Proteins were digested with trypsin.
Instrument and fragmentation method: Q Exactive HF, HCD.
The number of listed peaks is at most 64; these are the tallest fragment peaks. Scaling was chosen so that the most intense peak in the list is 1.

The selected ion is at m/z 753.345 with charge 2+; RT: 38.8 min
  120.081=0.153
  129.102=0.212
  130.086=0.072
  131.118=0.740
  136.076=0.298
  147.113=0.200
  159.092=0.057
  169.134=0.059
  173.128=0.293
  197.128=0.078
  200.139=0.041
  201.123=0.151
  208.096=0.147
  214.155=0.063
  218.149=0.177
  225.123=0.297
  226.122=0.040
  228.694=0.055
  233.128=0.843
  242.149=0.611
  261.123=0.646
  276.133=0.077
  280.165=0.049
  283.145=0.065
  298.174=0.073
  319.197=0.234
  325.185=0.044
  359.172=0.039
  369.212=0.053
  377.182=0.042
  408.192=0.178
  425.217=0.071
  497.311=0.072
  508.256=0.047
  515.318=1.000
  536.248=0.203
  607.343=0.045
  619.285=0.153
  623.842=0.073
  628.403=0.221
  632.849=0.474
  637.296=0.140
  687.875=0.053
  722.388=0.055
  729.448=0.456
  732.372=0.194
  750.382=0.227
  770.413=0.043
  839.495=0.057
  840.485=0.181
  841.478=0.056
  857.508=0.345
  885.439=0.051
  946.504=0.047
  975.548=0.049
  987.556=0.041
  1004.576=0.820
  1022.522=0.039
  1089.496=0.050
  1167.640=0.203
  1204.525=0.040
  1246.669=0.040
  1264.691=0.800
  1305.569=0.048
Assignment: SLTDGM(+15.99)DYFELAK, strong
Mods: oxidation on M6
Molecular formula: C66H100N14O24S
Monoisotopic mass: 1504.6756 Da
Matched intensity: 17%
Cleavages seen: 8 of 12
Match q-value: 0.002
Precursor neutral mass: 1504.675 Da
Residues whose order the peaks leave open: S1-L2, G5-M6, F9-L11
Ions assigned: 120.081: Imm-F, 129.102: y1-H2O, 130.086: y1-NH3, 136.076: Imm-Y, 147.113: y1, 173.128: a2, 200.139: y2-H2O, 201.123: b2, 218.149: y2, 536.248: y9-H2O²⁺, 607.343: y5, 770.413: y6, 885.439: y7, 1089.496: y9, 1204.525: y10, 1305.569: y11